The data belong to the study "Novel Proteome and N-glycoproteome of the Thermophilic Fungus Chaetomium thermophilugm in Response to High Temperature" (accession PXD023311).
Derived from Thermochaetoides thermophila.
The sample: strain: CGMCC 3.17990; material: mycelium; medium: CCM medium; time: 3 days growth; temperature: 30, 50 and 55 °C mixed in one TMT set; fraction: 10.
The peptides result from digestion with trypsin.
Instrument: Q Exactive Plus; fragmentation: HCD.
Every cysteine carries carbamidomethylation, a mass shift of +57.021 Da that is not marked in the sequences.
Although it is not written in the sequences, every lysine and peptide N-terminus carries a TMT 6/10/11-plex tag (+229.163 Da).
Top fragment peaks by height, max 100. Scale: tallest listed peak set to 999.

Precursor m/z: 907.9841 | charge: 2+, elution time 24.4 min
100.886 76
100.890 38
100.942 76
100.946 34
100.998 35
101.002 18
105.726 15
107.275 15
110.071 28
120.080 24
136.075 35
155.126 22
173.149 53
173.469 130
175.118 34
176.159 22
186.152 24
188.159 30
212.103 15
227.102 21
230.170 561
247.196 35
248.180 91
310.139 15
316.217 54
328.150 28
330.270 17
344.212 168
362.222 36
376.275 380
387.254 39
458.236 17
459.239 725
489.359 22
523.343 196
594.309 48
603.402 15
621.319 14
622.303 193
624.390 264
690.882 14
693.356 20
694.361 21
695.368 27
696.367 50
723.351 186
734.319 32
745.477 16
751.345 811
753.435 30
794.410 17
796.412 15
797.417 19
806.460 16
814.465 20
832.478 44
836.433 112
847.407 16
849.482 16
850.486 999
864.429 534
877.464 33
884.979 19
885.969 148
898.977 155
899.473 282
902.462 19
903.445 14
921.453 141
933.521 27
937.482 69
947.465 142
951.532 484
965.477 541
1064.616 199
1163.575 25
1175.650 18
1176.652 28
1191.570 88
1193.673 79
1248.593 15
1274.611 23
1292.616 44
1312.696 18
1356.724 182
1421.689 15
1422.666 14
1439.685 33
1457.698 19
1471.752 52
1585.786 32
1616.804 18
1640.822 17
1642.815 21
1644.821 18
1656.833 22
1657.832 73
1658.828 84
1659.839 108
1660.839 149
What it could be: {"NDYEITPETFK": "99%"}
Mods: only the fixed ones; Formula: C77[13C]8H129N15[15N]2O26; Theoretical neutral mass: 1813.9504 Da; Precursor error: +1.8 ppm; Share of listed intensity explained: 77%; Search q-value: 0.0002; Protein's organism: Chaetomium thermophilum
Labelled peaks:
120.080	imm F
136.075	imm Y
227.102	internal-PE
230.170	intact tag
310.139	internal-TPE-H2O
316.217	a1
328.150	internal-TPE
344.212	b1
376.275	y1
459.239	b2
523.343	y2
594.309	a3
622.303	b3
624.390	y3
723.351	a4
734.319	b4-NH3
751.345	b4
753.435	y4
832.478	y5-H2O
836.433	a5
847.407	b5-NH3
850.486	y5
864.429	b5
898.977	precursor-H2O^2+
899.473	precursor-NH3^2+
933.521	y6-H2O
937.482	a6
947.465	b6-H2O
951.532	y6
965.477	b6
1064.616	y7
1163.575	a8
1175.650	y8-H2O
1191.570	b8
1274.611	b9-H2O
1292.616	b9
1356.724	y9
1422.666	b10-NH3
1439.685	b10
1471.752	y10